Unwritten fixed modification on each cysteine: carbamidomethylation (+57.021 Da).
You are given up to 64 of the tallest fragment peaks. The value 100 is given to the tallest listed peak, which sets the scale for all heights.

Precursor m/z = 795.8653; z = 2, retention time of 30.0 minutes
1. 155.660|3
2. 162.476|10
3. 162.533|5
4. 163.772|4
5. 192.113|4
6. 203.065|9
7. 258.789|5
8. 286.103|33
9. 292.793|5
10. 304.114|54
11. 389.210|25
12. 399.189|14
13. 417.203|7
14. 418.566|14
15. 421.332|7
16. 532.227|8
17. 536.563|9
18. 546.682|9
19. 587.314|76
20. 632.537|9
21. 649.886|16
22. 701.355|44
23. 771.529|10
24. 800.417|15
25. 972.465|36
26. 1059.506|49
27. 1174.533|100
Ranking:
- SDTIDSGDVNPTNQK (confidence 0.99)
Mods: none
Elemental formula: C63H103N19O29
Theoretical neutral mass: 1589.7169 Da
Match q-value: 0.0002
Measured neutral mass: 1589.716 Da
Peak labels: 389.210 = y(3) +NQK; 587.314 = y(5) +PT; 701.355 = y(6) +N; 800.417 = y(7) +V; 972.465 = y(9) +GD; 1059.506 = y(10) +S; 1174.533 = y(11) +D; 203.065 = b(2) +SD; 304.114 = b(3) +T; 417.203 = b(4) +I; 532.227 = b(5) +D; 286.103 = b(3)-H2O; 399.189 = b(4)-H2O

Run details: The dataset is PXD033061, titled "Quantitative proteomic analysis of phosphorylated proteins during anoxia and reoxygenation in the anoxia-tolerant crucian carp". Sample species: Carassius carassius. Experimental condition: material: brain; extract: phosphopeptides (TiO2 enrichment). Protein digestion was performed with trypsin. Measured on Q Exactive.